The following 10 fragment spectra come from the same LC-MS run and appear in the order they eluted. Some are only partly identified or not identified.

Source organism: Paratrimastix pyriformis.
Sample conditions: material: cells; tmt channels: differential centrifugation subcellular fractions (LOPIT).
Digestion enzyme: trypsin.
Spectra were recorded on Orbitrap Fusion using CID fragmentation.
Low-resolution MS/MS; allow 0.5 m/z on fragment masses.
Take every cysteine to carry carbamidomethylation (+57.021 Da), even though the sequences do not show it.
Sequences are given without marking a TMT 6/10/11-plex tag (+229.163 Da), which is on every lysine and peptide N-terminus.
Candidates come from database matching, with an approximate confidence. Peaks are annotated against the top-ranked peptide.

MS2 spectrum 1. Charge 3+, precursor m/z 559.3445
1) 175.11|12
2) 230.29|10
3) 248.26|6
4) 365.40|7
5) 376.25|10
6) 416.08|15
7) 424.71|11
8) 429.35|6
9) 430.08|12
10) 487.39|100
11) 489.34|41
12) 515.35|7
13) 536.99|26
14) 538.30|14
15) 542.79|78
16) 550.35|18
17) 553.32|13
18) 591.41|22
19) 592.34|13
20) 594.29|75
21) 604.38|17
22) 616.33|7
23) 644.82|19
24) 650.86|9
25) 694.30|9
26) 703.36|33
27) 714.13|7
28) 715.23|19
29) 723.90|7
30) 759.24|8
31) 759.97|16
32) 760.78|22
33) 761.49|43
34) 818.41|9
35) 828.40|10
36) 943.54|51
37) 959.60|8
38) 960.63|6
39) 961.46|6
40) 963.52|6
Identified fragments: 376.25: y1 | 489.34: y2 | 604.38: y3 | 703.36: y4 | 818.41: y5 | 365.40: b3++ | 430.08: b4++ | 487.39: b5++ | 536.99: b6++ | 594.29: b7++ | 650.86: b8++ | 553.32: precursor-H2O+++
Call: KAAQ(deam)DVDLK
Confidence in the match: probable
Mass error: -0.5 ppm
Protein match: Small ribosomal subunit protein eS1 (PAPYR_7899, A0ABQ9YMN6)
Organism: Paratrimastix pyriformis

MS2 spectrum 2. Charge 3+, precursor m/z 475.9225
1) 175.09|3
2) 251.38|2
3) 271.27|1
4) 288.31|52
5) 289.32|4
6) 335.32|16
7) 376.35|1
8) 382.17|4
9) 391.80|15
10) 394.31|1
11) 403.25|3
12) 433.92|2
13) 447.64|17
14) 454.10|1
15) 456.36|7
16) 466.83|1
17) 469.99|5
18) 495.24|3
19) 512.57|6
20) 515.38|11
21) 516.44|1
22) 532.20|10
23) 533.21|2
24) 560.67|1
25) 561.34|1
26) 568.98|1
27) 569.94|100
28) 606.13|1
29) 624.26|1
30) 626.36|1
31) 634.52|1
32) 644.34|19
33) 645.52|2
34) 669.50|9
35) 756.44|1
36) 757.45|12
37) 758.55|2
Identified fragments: 175.09: y1 | 288.31: y2 | 403.25: y3 | 532.20: y4 | 669.50: y5 | 335.32: y5++ | 391.80: y6++ | 456.36: y7++ | 515.38: b3 | 644.34: b4 | 757.45: b5 | 512.57: b7++ | 569.94: b8++ | 382.17: b2-H2O | 469.99: precursor-H2O+++ | 516.44: b3 iso1 | 533.21: y4 iso1 | 645.52: b4 iso1 | 758.55: b5 iso1
Call: VADQ(deam)IHEDLR
Confidence in the match: confident
Mass error: -0.4 ppm
Protein match: Glyceraldehyde-3-phosphate dehydrogenase (GAPDH3, A0SNX1)
Organism: Paratrimastix pyriformis

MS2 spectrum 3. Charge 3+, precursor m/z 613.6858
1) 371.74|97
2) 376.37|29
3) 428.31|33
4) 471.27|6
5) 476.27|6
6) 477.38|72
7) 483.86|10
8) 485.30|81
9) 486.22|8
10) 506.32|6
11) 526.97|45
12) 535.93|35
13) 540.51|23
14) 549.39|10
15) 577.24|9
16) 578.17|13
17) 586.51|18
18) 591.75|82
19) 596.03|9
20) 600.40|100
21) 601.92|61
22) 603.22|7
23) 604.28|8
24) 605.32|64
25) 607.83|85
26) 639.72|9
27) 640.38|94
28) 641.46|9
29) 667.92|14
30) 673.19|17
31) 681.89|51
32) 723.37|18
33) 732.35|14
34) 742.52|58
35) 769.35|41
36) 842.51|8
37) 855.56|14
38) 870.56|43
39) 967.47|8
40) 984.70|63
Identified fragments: 376.37: y1 | 477.38: y2 | 640.38: y3 | 769.35: y4 | 870.56: y5 | 984.70: y6 | 549.39: y7++ | 506.32: b2 | 605.32: b3 | 742.52: b4 | 371.74: b4++ | 855.56: b5 | 428.31: b5++ | 485.30: b6++ | 535.93: b7++ | 600.40: b8++ | 681.89: b9++ | 732.35: b10++ | 967.47: y6-NH3 | 483.86: y6-H2O++ | 540.51: y7-H2O++ | 476.27: b6-H2O++ | 526.97: b7-H2O++ | 607.83: precursor-H2O+++ | 641.46: y3 iso1
Call: YLVHINTEYTK
Confidence in the match: confident
Mass error: +0.6 ppm
Protein match: Trehalase (PAPYR_6111, A0ABQ8UFV5)
Organism: Paratrimastix pyriformis
Termini: one end was not made by the enzyme

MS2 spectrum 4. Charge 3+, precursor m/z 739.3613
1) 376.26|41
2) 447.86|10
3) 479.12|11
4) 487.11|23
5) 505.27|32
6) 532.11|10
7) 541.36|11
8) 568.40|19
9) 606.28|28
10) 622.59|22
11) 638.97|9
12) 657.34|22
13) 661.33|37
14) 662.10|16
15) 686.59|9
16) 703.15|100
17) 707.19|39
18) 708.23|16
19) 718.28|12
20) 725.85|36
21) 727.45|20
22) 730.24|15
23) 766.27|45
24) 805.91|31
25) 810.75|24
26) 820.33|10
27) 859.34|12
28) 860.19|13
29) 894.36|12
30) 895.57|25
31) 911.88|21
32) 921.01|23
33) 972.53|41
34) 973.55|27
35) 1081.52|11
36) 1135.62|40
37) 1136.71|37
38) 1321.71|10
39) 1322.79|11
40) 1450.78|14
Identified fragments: 376.26: y1 | 505.27: y2 | 606.28: y3 | 766.27: y4 | 895.57: y5 | 1081.52: y6 | 541.36: y6++ | 622.59: y7++ | 859.34: b7 | 972.53: b8 | 1135.62: b9 | 568.40: b9++ | 1321.71: b10 | 661.33: b10++ | 1450.78: b11 | 725.85: b11++ | 805.91: b12++ | 921.01: b14++ | 911.88: b14-H2O++ | 487.11: b8++ or y2-H2O | 973.55: b8 iso1
Call: GGGQNTDIYWQ(deam)CTEK
Confidence in the match: confident
Mass error: -0.0 ppm
Protein match: Pyruvate:ferredoxin oxidoreductase (PAPYR_7937, A0ABQ8UEB4)
Organism: Paratrimastix pyriformis

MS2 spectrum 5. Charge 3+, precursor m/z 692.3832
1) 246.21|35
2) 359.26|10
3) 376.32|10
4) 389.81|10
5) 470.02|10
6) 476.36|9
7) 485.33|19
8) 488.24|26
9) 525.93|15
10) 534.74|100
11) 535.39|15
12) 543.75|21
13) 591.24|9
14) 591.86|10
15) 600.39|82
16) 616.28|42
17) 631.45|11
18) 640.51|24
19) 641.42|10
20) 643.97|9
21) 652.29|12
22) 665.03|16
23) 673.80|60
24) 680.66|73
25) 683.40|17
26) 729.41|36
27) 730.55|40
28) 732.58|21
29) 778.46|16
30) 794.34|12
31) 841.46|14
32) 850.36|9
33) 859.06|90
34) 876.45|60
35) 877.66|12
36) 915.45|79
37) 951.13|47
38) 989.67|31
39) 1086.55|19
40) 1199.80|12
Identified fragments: 246.21: y2 | 359.26: y3 | 488.24: y4 | 616.28: y5 | 729.41: y6 | 876.45: y7 | 989.67: y8 | 643.97: y11++ | 1086.55: b9 | 543.75: b9++ | 600.39: b10++ | 673.80: b11++ | 730.55: b12++ | 794.34: b13++ | 915.45: b15++ | 951.13: b16++ | 485.33: b8-H2O++ | 534.74: b9-H2O++ | 591.24: b10-H2O++ | 665.03: b11-H2O++ | 859.06: y16++ or b14++
Call: ESATNGPTVLFLQELAR
Confidence in the match: confident
Mass error: +0.8 ppm
Protein match: Beta-alanine synthase (PAPYR_7641, A0ABQ8UCJ0)
Organism: Paratrimastix pyriformis
Termini: one end was not made by the enzyme

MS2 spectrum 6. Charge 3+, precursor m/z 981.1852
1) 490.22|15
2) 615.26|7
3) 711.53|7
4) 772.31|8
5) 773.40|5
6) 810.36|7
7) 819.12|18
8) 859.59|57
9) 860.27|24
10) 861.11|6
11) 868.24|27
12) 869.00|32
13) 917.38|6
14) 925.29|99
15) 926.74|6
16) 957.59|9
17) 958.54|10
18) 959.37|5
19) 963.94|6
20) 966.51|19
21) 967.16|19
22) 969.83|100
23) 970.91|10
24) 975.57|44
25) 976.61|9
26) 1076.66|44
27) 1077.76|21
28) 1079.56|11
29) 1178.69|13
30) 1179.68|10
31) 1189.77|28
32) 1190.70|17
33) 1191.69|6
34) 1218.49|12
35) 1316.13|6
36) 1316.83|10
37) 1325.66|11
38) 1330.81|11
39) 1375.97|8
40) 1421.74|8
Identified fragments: 490.22: y4 | 966.51: b7 | 1079.56: b8 | 1178.69: b9 | 1421.74: b12 | 711.53: b12++ | 819.12: b14++ | 925.29: b16++ | 975.57: b17++ | 859.59: b15-H2O++ | 1179.68: b9 iso1
Call: TGECGMTIVSGVNTVLTPSGM(ox)ITLTR via the M+1 peak
Confidence in the match: possible
Alternatives: TGECGM(ox)TIVSGVNTVLTPSGMITLTR via the M+1 peak (unlikely)

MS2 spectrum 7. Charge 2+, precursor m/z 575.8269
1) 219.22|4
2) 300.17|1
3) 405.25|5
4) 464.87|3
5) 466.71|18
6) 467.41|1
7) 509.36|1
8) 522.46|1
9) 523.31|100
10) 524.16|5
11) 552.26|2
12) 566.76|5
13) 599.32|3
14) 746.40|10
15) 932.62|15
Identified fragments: 219.22: y2 | 405.25: y3 | 552.26: y4 | 599.32: b4 | 746.40: b5 | 932.62: b6 | 566.76: precursor-H2O++
Call: NLAAFWIS
Confidence in the match: probable
Mass error: +0.6 ppm
Protein match: Centromere/microtubule-binding protein cbf5 (PAPYR_3224, A0ABQ8UN45)
Organism: Paratrimastix pyriformis
Termini: one end was not made by the enzyme

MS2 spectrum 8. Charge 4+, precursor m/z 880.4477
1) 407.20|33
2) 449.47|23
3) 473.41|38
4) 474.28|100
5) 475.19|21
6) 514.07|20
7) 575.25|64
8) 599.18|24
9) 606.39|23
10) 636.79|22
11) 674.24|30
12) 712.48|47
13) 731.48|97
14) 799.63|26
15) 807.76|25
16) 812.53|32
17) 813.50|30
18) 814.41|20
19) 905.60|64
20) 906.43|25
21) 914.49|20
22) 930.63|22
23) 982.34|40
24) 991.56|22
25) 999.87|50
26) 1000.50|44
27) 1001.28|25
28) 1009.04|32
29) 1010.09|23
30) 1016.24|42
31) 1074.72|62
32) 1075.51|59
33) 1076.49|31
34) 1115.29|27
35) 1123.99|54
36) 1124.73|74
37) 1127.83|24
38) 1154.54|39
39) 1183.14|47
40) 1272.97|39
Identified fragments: 474.28: y4 | 575.25: y5 | 674.24: y6 | 731.48: y7 | 991.56: y9 | 1272.97: y12 | 636.79: y12++ | 1183.14: y23++ | 599.18: b4 | 712.48: b5 | 449.47: b7++ | 514.07: b8++ | 606.39: b10++ | 1009.04: b18++ | 1074.72: b19++ | 1123.99: b20++ | 1115.29: b20-H2O++ | 1154.54: y22++ or b9 | 475.19: y4 iso1
Call: GAQLINAEQGGGQ(deam)CTETAMVPAILFGVTPAMR
Confidence in the match: possible
Alternatives: GAQLINAEQ(deam)GGGQCTETAMVPAILFGVTPAMR (unlikely); GAQLIN(deam)AEQGGGQCTETAMVPAILFGVTPAMR (unlikely)

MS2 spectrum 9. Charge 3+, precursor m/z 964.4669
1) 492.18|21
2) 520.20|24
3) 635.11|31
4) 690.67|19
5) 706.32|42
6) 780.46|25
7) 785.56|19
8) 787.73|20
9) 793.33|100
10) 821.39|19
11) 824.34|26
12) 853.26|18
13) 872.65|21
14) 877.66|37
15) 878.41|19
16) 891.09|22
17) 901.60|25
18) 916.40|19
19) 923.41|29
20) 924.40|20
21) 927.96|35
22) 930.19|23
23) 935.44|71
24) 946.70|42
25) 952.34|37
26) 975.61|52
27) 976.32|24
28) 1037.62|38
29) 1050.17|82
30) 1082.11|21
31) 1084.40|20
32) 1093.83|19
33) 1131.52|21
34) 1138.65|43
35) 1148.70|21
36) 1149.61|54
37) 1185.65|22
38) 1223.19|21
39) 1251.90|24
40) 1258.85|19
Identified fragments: 520.20: y4 | 635.11: y5 | 706.32: y6 | 793.33: y7 | 1037.62: y9 | 1138.65: y10 | 935.44: b6 | 1149.61: b8 | 821.39: b13++ | 877.66: b14++ | 927.96: b15++ | 1050.17: b17++ | 1093.83: b18++ | 1131.52: b8-H2O | 975.61: b16-H2O++
Call: NDYTLVTIGDDGFLTLMSADN(deam)ETR
Confidence in the match: probable
Mass error: +1.5 ppm
Protein match: Eukaryotic translation initiation factor 5A (PAPYR_5314, A0ABQ8UHU4)
Organism: Paratrimastix pyriformis

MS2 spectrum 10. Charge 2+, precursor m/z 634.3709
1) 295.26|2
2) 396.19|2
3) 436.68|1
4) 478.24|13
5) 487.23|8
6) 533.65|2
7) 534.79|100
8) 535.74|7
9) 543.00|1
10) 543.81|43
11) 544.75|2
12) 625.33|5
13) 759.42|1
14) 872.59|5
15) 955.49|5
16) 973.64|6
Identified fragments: 295.26: y2 | 396.19: y3 | 759.42: b5 | 872.59: b6 | 973.64: b7 | 955.49: b7-H2O | 625.33: precursor-H2O++
Call: DLSTLLTIY
Confidence in the match: probable
Mass error: -0.1 ppm
Protein match: Coatomer subunit beta (PAPYR_10406, A0ABQ8U621)
Organism: Paratrimastix pyriformis
Termini: one end was not made by the enzyme